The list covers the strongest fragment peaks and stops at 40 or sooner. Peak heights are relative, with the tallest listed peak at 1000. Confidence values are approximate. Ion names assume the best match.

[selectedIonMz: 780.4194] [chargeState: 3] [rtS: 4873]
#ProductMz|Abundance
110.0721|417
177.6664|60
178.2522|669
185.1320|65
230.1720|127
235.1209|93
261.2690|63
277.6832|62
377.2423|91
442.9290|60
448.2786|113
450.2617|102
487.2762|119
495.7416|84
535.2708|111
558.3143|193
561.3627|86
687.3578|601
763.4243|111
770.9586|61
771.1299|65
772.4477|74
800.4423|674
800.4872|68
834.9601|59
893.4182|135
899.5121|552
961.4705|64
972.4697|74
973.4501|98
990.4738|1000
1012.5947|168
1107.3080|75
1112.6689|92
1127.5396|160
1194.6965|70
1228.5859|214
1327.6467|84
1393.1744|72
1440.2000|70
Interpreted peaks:
535.27  y4
893.42  y7
990.47  y8
495.74  y8++
1127.54  y9
1228.59  y10
1327.65  y11
487.28  b2
558.31  b3
687.36  b4
800.44  b5
899.51  b6
1012.59  b7
972.47  y8-H2O
973.45  y8-NH3
1194.70  b9-H2O
772.45  a5
235.12  int. HP
110.07  imm(H)
230.17  whole tag
Proposed sequence: [TMT6plex]-QEAEIVLVTHPTQESC[Carbamidomethyl]LR (99%)
Bond coverage: 11 of 17; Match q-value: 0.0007; Measured neutral mass: 2338.236 Da; Order not shown by the fragments: Q1-E2, T12-E14, S15-R18

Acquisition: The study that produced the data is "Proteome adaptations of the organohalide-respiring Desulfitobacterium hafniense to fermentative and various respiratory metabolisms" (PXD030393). Sample origin: Desulfitobacterium hafniense DCB-2. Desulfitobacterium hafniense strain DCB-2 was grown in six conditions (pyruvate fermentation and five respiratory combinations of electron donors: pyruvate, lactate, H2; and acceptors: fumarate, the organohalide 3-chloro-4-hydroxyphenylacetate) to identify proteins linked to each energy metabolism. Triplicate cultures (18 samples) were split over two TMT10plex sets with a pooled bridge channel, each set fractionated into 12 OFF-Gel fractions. Conditions of this sample: strain: DCB-2; material: cells; extract: OFF-Gel peptide fraction; fraction: 03. The protease here was trypsin. Instrument: Orbitrap Fusion Lumos (fragmentation by HCD).